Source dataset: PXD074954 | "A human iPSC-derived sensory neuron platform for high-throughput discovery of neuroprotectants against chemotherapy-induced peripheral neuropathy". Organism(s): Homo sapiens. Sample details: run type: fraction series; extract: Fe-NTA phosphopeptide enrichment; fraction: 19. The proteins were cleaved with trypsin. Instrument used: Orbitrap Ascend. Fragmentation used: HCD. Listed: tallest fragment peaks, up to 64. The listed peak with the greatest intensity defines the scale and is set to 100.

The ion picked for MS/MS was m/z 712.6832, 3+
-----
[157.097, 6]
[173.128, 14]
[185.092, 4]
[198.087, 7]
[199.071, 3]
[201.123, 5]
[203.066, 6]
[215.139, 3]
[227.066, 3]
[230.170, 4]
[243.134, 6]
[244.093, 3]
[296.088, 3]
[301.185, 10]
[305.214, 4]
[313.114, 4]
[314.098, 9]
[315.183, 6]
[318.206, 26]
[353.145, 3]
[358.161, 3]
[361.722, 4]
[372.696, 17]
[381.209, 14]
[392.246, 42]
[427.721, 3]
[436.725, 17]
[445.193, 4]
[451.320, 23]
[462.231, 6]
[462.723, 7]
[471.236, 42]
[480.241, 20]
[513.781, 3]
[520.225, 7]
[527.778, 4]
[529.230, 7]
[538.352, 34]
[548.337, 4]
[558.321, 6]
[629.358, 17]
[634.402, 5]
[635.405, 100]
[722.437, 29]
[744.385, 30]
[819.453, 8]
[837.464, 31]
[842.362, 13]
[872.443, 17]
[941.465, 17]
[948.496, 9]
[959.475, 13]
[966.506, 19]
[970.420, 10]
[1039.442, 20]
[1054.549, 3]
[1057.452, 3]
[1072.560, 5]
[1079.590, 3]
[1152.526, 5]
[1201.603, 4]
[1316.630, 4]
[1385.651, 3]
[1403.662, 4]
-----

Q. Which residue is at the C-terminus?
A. K (lysine).

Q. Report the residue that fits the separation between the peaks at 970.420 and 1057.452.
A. That is a gap of 87.032, so it matches serine (S) (residue mass 87.032).

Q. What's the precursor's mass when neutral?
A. Evaluating 3 × (m/z − 1.00728) gives 2135.028 Da.

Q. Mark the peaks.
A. [(451.320, "y1 +K(tmtpro)"), (538.352, "y2 +S"), (635.405, "y3 +P"), (318.206, "y3 2+"), (722.437, "y4 +S"), (361.722, "y4 2+"), (837.464, "y5 +D"), (966.506, "y6 +E"), (1079.590, "y7 +L"), (392.246, "b1 +(tmtpro)-S"), (842.362, "b5"), (970.420, "b6 +Q"), (1057.452, "b7 +S"), (819.453, "y5-H2O"), (948.496, "y6-H2O"), (558.321, "b3-H3PO4"), (629.358, "b4-H3PO4"), (744.385, "b5-H3PO4"), (872.443, "b6-H3PO4"), (959.475, "b7-H3PO4"), (1039.442, "b7-H2O"), (1072.560, "b8-H3PO4"), (1152.526, "b8-H2O"), (1201.603, "b9-H3PO4"), (1316.630, "b10-H3PO4"), (1403.662, "b11-H3PO4"), (157.097, "int SP-CO"), (173.128, "int SL-CO"), (185.092, "int SP"), (201.123, "int SL"), (203.066, "int DS"), (215.139, "int LE-CO"), (243.134, "int LE"), (244.093, "int DQ"), (358.161, "int LED"), (445.193, "int SLED"), (305.214, "whole tag")]

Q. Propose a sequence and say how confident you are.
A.
1. (tmtpro)-SPS(ph)ADQSLEDSPSK(tmtpro): fairly confident
2. (tmtpro)-S(ph)PSADQSLEDSPSK(tmtpro): doubtful
The fragments leave the site open.

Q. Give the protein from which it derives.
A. Potassium voltage-gated channel subfamily KQT member 2 (KCNQ2, O43526), residues 466 to 479.

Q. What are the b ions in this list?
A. b1, b5, b6 and b7.

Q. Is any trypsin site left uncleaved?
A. No site was missed.

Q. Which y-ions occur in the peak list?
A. y1, y2, y3, y4, y5, y6 and y7.